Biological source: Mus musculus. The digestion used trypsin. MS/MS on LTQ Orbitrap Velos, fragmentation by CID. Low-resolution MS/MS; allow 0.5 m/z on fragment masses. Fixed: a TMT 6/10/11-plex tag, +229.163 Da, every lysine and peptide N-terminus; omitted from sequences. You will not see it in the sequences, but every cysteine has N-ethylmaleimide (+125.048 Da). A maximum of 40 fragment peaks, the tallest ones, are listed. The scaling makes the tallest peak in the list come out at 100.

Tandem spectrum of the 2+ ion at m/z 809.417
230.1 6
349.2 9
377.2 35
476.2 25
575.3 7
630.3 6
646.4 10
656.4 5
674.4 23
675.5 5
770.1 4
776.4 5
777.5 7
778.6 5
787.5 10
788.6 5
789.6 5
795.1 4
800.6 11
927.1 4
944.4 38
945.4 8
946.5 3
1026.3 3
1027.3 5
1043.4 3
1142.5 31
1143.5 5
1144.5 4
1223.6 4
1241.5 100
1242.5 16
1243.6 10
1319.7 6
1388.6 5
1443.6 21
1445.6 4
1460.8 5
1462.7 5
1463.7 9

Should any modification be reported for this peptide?
No modifications to list.

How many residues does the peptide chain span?
12 residues.

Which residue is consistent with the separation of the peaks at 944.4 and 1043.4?
The observed gap, 99.0, agrees with the residue mass of valine (V), 99.1.

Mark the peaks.
349.2 a1+; 377.2 b1+; 476.2 y3+; 575.3 b3+; 646.4 a4+; 656.4 b4-H2O+; 674.4 b4+; 675.5 b4+ M+1; 800.6 precursor-H2O++; 944.4 y8+; 945.4 y8+ M+1; 1043.4 y9+; 1142.5 b9+; 1143.5 b9+ M+1; 1223.6 y11-H2O+; 1241.5 y11+; 1242.5 y11+ M+1; 1443.6 b11+

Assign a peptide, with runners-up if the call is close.
FPTVPGAQDWDR (prob. 0.99)

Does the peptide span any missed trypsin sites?
The peptide contains none.